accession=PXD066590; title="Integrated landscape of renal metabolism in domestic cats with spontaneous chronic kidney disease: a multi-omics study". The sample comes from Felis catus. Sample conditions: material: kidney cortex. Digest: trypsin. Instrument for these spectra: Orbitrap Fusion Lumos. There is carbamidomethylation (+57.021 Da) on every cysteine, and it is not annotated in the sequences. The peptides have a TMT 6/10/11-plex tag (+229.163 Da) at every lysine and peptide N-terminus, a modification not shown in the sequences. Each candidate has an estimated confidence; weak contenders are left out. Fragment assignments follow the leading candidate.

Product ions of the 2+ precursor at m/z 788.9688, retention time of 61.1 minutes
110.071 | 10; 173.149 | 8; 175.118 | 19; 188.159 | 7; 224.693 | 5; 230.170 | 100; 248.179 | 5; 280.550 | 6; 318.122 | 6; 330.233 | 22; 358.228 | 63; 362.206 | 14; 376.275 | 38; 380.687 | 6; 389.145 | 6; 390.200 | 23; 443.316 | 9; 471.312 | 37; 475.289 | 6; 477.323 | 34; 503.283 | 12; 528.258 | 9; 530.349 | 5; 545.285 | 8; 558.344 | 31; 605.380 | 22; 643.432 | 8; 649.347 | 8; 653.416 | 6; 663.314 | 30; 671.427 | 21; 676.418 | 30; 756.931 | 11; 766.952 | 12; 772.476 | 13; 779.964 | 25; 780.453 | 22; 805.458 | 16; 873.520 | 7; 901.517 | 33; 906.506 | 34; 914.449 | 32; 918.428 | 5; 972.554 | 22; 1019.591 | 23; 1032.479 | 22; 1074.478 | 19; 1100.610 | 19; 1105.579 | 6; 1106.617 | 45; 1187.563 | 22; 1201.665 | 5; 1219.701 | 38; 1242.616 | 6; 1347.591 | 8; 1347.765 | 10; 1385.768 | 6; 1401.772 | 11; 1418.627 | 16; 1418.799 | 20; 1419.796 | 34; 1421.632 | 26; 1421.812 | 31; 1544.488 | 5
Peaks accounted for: 376.275 [y1], 477.323 [y2], 605.380 [y3], 676.418 [y4], 805.458 [y5], 906.506 [y6], 1019.591 [y7], 1106.617 [y8], 1219.701 [y9], 358.228 [b1], 471.312 [b2], 558.344 [b3], 671.427 [b4], 772.476 [b5], 901.517 [b6], 972.554 [b7], 1100.610 [b8], 1201.665 [b9], 653.416 [b4-H2O], 330.233 [a1], 443.316 [a2], 530.349 [a3], 643.432 [a4], 873.520 [a6], 779.964 [p-H2O++], 780.453 [p-NH3++], 230.170 [intact tag]
Ranked matches:
#1 QLSLTEAQTK | firm
Modifications: only the fixed ones; Monoisotopic mass: 1575.9238 Da; Mass error: -0.5 ppm; Share of listed intensity explained: 60%; Bonds covered: 9 of 9; Neutral mass: 1575.923 Da; Stretches of unproven order: none
Probable second peptide in the scan: CLCPASNPLCR (2+, m/z 788.88): 175.118 [y1], 503.283 [b2], 545.285 [y4], 663.314 [b3], 914.449 [y8], 1032.479 [b7], 1074.478 [y9], 1187.563 [y10], 1242.616 [b9]